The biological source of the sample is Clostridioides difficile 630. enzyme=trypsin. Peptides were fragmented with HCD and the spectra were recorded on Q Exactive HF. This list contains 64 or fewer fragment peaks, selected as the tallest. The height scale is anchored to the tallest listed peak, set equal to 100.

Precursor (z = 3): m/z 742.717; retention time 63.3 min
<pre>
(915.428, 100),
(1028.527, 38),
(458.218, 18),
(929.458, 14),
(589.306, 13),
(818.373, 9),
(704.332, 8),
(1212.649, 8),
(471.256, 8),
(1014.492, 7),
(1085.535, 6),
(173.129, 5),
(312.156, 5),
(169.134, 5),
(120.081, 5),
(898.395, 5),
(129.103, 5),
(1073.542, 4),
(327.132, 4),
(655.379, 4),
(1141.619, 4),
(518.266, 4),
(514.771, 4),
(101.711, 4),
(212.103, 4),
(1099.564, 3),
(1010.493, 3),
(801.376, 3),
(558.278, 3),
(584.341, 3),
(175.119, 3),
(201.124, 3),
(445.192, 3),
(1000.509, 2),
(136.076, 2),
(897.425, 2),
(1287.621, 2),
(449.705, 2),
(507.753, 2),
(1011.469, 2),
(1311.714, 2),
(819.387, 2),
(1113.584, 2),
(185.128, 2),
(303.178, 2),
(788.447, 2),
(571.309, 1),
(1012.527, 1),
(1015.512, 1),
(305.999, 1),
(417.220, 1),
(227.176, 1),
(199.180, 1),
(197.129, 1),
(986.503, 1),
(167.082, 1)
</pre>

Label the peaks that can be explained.
int. VP-CO (169.13), a2 (173.13), y1 (175.12), int. IA (185.13), int. VP (197.13), b2 (201.12), int. PN (212.10), y3 (303.18), int. PND (327.13), y4 (417.22), b4 (445.19), y9-NH3++ (449.71), y9++ (458.22), y10++ (507.75), b10++ (514.77), y5 (518.27), b5 (558.28), b11++ (571.31), y6 (589.31), y7 (704.33), y8 (818.37), y9-H2O (897.43), y9-NH3 (898.40), y9 (915.43), b9 (929.46), y10 (1014.49), b10 (1028.53), y11 (1085.54), b11 (1141.62), b12 (1212.65), b13 (1311.71)

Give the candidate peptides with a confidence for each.
1) SLDELKDGAVIAVPNDATNGAR | near certain, 99%

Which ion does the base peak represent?
mz=915.428; ion=y9; description=the last 9 residues (PNDATNGAR), charge 1+

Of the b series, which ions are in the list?
b2, b4, b5, b9, b10, b11, b12 and b13.